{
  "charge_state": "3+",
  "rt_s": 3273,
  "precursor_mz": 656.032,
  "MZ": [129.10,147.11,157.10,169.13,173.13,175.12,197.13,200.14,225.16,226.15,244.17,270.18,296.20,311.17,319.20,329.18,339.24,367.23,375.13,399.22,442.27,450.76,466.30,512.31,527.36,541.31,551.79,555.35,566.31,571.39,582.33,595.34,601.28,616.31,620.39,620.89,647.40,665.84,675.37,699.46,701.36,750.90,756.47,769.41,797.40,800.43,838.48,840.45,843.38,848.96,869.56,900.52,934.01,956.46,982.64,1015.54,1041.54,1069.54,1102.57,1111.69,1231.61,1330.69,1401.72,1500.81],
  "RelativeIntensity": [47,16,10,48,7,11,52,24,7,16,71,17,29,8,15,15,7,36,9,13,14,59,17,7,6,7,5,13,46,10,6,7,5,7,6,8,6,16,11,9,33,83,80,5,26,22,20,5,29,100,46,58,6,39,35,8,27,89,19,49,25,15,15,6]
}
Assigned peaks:
- y1, 147.11
- y3, 319.20
- y6, 675.37
- y8, 900.52
- y8^2, 450.76
- y9, 1015.54
- y10, 1102.57
- y10^2, 551.79
- y11, 1231.61
- y11^2, 616.31
- y12, 1330.69
- y12^2, 665.84
- y13, 1401.72
- y13^2, 701.36
- y14^2, 750.90
- y15^2, 800.43
- y16^2, 848.96
- y16^3, 566.31
- y18^2, 934.01
- b2, 157.10
- b3, 270.18
- b4, 367.23
- b5, 466.30
- y2-H2O, 200.14
- y6-H2O^2, 329.18
- y16-NH3^2, 840.45
- a2, 129.10
- a4, 339.24
- PV-CO internal, 169.13
- PV internal, 197.13
- PK internal, 226.15
- PVV internal, 296.20
- VAVE internal, 399.22
- PKQLD internal, 582.33
- PVVAVE internal, 595.34
Top hit: VGIPVVAVESDPKQLDTAK (confidence 99%)
Explained intensity: 58%
Backbone bonds with an ion: 14 of 18
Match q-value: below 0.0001
Protein: Peroxisomal bifunctional enzyme (Ehhadh, Q9DBM2)
Neutral mass: 1965.074 Da
Residues whose order the peaks leave open: P12-K13, Q14-D16, T17-A18

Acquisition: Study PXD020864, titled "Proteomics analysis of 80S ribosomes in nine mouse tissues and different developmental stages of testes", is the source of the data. Derived from Mus musculus. Sample conditions: material: kidney; time: adult; extract: 80S ribosome (monosome) proteins. Proteins were subjected to digestion with trypsin. The mass spectrometer used was Orbitrap Fusion Lumos, with HCD as the fragmentation method.